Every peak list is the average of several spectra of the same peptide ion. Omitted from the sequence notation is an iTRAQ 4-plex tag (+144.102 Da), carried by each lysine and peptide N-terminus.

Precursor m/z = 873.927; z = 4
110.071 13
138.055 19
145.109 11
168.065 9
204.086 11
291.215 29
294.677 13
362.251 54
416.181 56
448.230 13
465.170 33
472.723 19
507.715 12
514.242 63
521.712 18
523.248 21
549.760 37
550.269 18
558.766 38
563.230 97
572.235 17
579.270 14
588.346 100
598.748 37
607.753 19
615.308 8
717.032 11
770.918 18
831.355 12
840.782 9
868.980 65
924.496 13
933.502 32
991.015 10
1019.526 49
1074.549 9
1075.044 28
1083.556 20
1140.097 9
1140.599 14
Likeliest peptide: SFS(+79.97)MHDLTAIQGDEPVGHRPYQTLPEAK
Posterior probability: 60%
Could also be: S(+79.97)FSMHDLTAIQGDEPVGHRPYQTLPEAK (40%)
The peaks do not settle the modification site.
Species: Mus musculus
Assigned peaks under the best match: {"Imm-H": 110.071, "tag ion": 145.109, "y1": 291.215, "y4 2+": 294.677, "y2": 362.251, "b6-H3PO4 2+": 416.181, "b3-H3PO4": 448.230, "b6 2+": 465.170, "b7-H3PO4 2+": 472.723, "b7 2+": 521.712, "b8-H3PO4 2+": 523.248, "b9-H3PO4 2+": 558.766, "b8-H2O 2+": 563.230, "b8 2+": 572.235, "b4-H3PO4": 579.270, "y4": 588.346, "b9-H2O 2+": 598.748, "b9 2+": 607.753, "b10-H3PO4 2+": 615.308, "y12 2+": 770.918, "b6-H3PO4": 831.355, "y14 2+": 868.980, "y15-H2O 2+": 924.496, "y15 2+": 933.502, "y16 2+": 991.015, "y17 2+": 1019.526, "y18-H2O 2+": 1074.549, "y18-NH3 2+": 1075.044, "y18 2+": 1083.556, "y19 2+": 1140.097, "y19 2+ isotope": 1140.599}

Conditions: The sample under study is from Mus musculus. The peptide ions were fragmented by HCD.